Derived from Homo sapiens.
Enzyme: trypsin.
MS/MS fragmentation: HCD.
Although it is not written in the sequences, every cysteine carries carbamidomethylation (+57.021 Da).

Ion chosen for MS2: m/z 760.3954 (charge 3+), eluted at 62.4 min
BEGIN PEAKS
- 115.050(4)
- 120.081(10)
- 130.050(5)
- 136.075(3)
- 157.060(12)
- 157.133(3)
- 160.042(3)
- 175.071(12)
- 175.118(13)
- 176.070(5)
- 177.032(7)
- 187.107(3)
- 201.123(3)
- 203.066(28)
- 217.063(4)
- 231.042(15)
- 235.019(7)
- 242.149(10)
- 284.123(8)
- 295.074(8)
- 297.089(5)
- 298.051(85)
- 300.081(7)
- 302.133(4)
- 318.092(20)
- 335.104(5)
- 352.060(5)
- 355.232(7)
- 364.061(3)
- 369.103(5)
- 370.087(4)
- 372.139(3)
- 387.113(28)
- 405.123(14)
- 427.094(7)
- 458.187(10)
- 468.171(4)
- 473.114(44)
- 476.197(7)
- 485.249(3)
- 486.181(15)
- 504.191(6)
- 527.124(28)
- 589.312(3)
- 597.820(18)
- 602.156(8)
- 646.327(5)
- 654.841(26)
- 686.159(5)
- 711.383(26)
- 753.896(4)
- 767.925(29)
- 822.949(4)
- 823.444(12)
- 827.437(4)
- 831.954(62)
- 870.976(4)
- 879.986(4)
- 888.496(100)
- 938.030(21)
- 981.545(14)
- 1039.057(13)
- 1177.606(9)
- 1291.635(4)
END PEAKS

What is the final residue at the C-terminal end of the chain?
The residue is arginine (R).

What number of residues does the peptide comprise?
It has 19 residues.

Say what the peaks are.
imm F (120.081), imm Y (136.075), a2 (175.071), y1 (175.118), int. SV (187.107), b2 (203.066), int. IQ (242.149), int. DSV-H2O (284.123), b3-H2O (300.081), int. DSV (302.133), b3 (318.092), int. IQL (355.232), b4-H2O (387.113), b4 (405.123), a5 (476.197), y3 (485.249), b5-H2O (486.181), b5 (504.191), y9-NH3^2 (589.312), y9^2 (597.820), y10-NH3^2 (646.327), y10^2 (654.841), y11^2 (711.383), y12^2 (767.925), y13-H2O^2 (822.949), y13-NH3^2 (823.444), y6 (827.437), y13^2 (831.954), y14-NH3^2 (879.986), y14^2 (888.496), y15^2 (938.030), y16^2 (981.545), y17^2 (1039.057), y9-NH3 (1177.606)

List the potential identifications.
SDDSVIQLLNPNRQTIYFR [99%]

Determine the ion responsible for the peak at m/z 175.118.
m/z 175.118 is labelled y1, which refers to the last residue (R), charge 1+.

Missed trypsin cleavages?
1; cleavage was missed after R13.